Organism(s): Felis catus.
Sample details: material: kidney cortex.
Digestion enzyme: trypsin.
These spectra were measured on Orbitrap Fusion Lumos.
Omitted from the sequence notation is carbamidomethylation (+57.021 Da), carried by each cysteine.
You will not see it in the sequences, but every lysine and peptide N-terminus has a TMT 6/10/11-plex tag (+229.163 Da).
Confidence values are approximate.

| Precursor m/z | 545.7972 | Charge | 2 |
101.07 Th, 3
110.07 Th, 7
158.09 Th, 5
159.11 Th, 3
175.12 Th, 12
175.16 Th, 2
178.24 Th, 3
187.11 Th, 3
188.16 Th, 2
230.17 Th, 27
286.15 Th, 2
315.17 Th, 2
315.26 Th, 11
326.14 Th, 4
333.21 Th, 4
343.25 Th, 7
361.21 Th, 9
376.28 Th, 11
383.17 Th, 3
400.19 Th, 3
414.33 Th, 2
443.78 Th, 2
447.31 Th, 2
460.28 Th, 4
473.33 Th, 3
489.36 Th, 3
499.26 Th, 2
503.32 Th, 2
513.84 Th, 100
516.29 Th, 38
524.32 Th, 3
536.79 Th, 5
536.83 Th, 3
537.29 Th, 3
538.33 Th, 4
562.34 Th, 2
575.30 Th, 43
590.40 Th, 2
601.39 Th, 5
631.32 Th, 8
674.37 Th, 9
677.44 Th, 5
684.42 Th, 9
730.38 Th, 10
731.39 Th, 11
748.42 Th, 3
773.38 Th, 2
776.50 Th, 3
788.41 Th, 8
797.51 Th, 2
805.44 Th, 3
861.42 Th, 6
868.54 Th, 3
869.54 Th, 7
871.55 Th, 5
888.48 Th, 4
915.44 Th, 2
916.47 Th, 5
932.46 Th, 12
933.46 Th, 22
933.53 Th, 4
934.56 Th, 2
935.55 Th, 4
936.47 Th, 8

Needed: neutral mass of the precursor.
1089.580 Da, i.e. (m/z − 1.00728) × 2.

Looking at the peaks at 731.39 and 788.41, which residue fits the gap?
That is a gap of 57.02, so it matches glycine (G) (residue mass 57.02).

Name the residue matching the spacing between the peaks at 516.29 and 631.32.
The gap amounts to 115.03; the matching residue is aspartate (D) at residue mass 115.03.

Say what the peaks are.
101.07 [imm(Q)]; 158.09 [y1-NH3]; 175.12 [y1]; 230.17 [tag ion]; 286.15 [y2-NH3]; 333.21 [a1]; 361.21 [b1]; 400.19 [y4-NH3]; 460.28 [b2]; 499.26 [y5-NH3]; 516.29 [y5]; 536.79 [prec-H2O^2+]; 537.29 [prec-NH3^2+]; 575.30 [b3]; 631.32 [y6]; 674.37 [b4]; 730.38 [y7]; 731.39 [b5]; 788.41 [b6]; 888.48 [a7]; 916.47 [b7]

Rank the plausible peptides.
MVDVGGQR
Chance of being right: 0.99

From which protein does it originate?
Guanine nucleotide-binding protein subunit alpha (GNA11, A0ABI8ARC0), residues 203 to 210 (other genes whose proteins hold it: 4).

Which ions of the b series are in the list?
b1, b2, b3, b4, b5, b6 and b7.